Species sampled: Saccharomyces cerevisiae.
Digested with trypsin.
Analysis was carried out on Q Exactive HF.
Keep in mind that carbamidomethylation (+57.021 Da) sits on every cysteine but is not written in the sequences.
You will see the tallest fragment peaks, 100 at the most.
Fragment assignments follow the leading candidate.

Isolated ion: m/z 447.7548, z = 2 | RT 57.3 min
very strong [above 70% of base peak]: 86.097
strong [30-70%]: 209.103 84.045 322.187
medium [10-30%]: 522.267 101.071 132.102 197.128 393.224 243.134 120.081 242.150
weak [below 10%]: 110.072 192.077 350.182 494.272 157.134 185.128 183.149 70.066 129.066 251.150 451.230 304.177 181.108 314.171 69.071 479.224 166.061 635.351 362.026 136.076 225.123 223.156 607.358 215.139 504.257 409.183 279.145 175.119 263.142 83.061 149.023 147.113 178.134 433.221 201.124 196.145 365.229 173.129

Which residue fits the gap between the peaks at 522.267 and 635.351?
With a residue mass of 113.084, leucine or isoleucine (L/I) matches the gap of 113.084.

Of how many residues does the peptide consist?
It contains 8 residues.

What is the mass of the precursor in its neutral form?
Multiplying (m/z − 1.00728) by 2 gives a neutral mass of 893.495 Da.

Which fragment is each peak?
y(1) +L: 132.102
b(2) +AH: 209.103
b(3) +L: 322.187
b(4) +A: 393.224
b(5) +E: 522.267
b(6) +I: 635.351
y(2)-18: 242.150
y(2)-17: 243.134
b(3)-18: 304.177
b(5)-18: 504.257
a(2): 181.108
a(4): 365.229
a(5): 494.272
a(6): 607.358
int(LA-28): 157.134
int(LA): 185.128
int(HL-28): 223.156
int(HL): 251.150
int(LAE): 314.171
int(HLAE): 451.230
immonium E-18: 84.045
immonium L/I: 86.097
immonium Q: 101.071
immonium H: 110.072

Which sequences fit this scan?
AHLAEIQL
Posterior probability: 0.99

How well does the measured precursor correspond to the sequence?
By calculation the m/z is 447.7558, which means an error of -2.3 ppm.